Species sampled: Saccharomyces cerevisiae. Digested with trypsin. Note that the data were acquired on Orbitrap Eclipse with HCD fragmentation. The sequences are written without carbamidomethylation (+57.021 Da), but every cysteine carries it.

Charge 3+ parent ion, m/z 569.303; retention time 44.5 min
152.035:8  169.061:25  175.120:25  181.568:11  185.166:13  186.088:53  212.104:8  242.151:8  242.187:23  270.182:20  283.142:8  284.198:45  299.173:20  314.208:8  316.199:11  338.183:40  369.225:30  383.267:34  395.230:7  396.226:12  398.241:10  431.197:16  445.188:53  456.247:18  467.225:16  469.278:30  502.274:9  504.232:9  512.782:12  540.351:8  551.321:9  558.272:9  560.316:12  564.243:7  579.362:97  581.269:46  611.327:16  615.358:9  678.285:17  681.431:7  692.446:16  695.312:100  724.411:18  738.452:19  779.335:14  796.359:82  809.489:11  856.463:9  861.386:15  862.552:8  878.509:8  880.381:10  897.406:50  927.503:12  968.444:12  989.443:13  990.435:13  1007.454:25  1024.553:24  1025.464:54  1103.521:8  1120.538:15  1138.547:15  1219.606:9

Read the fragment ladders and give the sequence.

Precursor at m/z 569.303 and 3+, hence neutral mass 1704.887 Da.

From a start of water plus a proton (19.018), the y ions read from the C-terminal end:
y1 175.120: +156.102 = R
y2 338.183: +163.063 = Y
y3 467.225: +129.042 = E
y4 581.269: +114.044 = N
y5 695.312: +114.043 = N
y6 796.359: +101.047 = T
y7 897.406: +101.047 = T
y8 968.444: +71.038 = A
y9 1025.464: +57.020 = G
y10 1138.547: +113.083 = L/I
From the end of the y ladder to the whole peptide (MH+): 567.35 = a gap, not read here

b ions, from the N-terminus, starting at a proton (1.007):
b2 186.088: +185.081 = a gap that fits A + N, or G + Q (order open)
b3 299.173: +113.085 = L/I
b ion 469.278: +170.105 = a gap that fits A + V, or G + L/I (order open)
b ion 681.431: +212.153 = a gap that fits L/I + V (order open)
b ion 738.452: +57.021 = G
b ion 809.489: +71.037 = A

Joining the ladders at b 469.278 and y 1138.547: 99.08 = V

Putting the steps together: (185.081 Da)L(170.105 Da)VLGATTNNEYR. This is not a full sequence. Any L could be I.

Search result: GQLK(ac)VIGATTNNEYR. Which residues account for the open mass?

- GQ: calculated 185.080, observed 185.081
- K(ac): calculated 170.106, observed 170.105
The peptide's calculated mass is 1704.879 Da.

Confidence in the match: very strong
Peak labels: {"169.06": "b2-17", "175.12": "y1", "186.09": "b2", "242.15": "int. QL", "242.19": "int. K(ac)V-28", "270.18": "int. K(ac)V", "284.20": "int. LK(ac)", "299.17": "b3", "338.18": "y2", "383.27": "int. LK(ac)V", "467.23": "y3", "469.28": "b4", "504.23": "y9-18^2+", "551.32": "b5-17", "564.24": "y4-17", "581.27": "y4", "678.29": "y5-17", "681.43": "b6", "695.31": "y5", "738.45": "b7", "779.34": "y6-17", "796.36": "y6", "809.49": "b8", "880.38": "y7-17", "897.41": "y7", "968.44": "y8", "1007.45": "y9-18", "1025.46": "y9", "1120.54": "y10-18", "1138.55": "y10", "1219.61": "y11-18"}